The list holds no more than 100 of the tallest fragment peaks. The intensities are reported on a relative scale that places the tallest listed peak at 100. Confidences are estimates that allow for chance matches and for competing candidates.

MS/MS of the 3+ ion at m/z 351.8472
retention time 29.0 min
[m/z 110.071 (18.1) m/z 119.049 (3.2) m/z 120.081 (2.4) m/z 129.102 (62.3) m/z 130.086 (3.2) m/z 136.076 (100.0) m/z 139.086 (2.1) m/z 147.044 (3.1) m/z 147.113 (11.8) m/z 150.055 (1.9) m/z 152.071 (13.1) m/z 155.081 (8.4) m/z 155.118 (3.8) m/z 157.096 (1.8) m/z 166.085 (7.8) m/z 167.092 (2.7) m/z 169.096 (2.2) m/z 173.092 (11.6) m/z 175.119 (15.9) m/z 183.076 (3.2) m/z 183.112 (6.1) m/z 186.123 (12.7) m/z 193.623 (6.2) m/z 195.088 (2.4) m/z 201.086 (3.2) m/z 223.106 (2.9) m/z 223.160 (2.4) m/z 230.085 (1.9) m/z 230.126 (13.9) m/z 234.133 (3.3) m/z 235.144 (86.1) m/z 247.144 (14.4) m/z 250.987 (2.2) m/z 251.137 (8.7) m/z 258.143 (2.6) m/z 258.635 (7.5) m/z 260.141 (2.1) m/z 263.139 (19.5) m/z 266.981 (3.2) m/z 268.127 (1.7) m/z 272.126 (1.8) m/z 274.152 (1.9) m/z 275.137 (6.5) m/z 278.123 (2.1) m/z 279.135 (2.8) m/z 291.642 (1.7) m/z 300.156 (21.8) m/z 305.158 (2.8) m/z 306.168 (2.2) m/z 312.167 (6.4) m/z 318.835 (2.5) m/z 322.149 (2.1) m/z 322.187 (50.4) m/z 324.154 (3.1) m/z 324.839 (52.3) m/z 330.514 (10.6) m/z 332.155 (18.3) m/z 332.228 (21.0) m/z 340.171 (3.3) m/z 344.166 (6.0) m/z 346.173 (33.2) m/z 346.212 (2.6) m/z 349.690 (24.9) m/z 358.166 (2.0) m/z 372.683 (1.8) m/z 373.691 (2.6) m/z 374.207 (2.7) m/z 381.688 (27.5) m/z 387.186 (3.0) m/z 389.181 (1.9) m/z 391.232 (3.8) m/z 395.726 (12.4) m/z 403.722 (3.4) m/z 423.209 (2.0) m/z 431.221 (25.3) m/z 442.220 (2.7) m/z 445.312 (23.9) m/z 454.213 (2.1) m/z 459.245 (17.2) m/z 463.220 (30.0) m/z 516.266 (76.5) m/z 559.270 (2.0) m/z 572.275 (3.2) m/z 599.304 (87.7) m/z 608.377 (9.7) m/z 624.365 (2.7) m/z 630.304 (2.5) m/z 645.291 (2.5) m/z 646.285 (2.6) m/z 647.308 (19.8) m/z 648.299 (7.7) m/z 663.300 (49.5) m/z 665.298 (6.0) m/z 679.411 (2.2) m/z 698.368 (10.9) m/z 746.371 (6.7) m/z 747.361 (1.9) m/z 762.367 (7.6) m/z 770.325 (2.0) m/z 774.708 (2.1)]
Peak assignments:
175.119: y1 +R
322.187: y2 +F
459.245: y3 +H
230.126: y3^2
516.266: y4 +G
258.635: y4^2
663.300: y5 +M[Oxidation]
332.155: y5^2
762.367: y6 +V
381.688: y6^2
463.220: y7^2 +Y
391.232: b3 +KYV
305.158: y2-NH3
442.220: y3-NH3
599.304: y5-CH4SO
300.156: y5-CH4SO^2
698.368: y6-CH4SO
349.690: y6-CH4SO^2
431.221: y7-CH4SO^2
274.152: b2-H2O
275.137: b2-NH3
374.207: b3-NH3
358.166: b6-NH3^2
330.514: precursor-CH4SO^3
346.173: precursor-NH3^3
167.092: int. GH-CO
195.088: int. GH
235.144: int. YV-CO
263.139: int. YV
110.071: immonium H
120.081: immonium F
136.076: immonium Y
Matches:
  KYVM[Oxidation]GHFR [high, 99%]
Modified residues: oxidation on M4 | Monoisotopic mass: 1052.5226 Da | Share of listed intensity explained: 64% | Bonds covered: 7 of 7 | Protein match: Pro-opiomelanocortin (POMC, P01189) | Location: 76-83 | Protein's organism: Homo sapiens | Order not fixed by the main ion series: none

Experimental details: Sample: Homo sapiens. The digesting enzyme was trypsin. Precursors were fragmented using HCD.